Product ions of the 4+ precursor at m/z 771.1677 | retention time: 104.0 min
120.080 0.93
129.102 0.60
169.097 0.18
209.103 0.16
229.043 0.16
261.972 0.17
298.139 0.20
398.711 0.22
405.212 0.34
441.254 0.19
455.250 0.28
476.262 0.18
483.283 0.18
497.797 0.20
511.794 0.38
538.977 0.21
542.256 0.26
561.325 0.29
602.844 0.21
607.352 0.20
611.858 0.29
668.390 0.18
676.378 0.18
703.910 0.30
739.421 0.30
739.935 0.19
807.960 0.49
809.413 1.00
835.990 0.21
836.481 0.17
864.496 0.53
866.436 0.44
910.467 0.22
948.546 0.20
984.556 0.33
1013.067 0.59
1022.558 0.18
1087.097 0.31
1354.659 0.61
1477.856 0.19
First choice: KLLSH(+57.02)C(+57.02)LLVTLAAHLPAEFTPAVHASLD, favoured
Observed mass: 3080.642 Da
Peaks accounted for: y8 809.413; imm. F 120.080; y13 1354.659; b18^2 1013.067; b15^2 864.496; b14^2 807.960; b8^2 511.794; y8^2 405.212; y21^2 1087.097; b12^2 703.910; b13^2 739.421; b9^2 561.325; b10^2 611.858; b7^2 455.250; y5 542.256; y9 910.467; b6^2 398.711; b10-H2O^2 602.844; b14^3 538.977; internal-PAE 298.139; b17^2 948.546; b13 1477.856; internal-PAVHA 476.262; b11^2 668.390; internal-PA 169.097; internal-AH 209.103

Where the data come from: Biological source: Homo sapiens. Recorded for this sample: material: frontal cortex; clinical group: Alzheimer's disease. The protease here was Lys-N. MS/MS on Orbitrap Eclipse, fragmentation by HCD.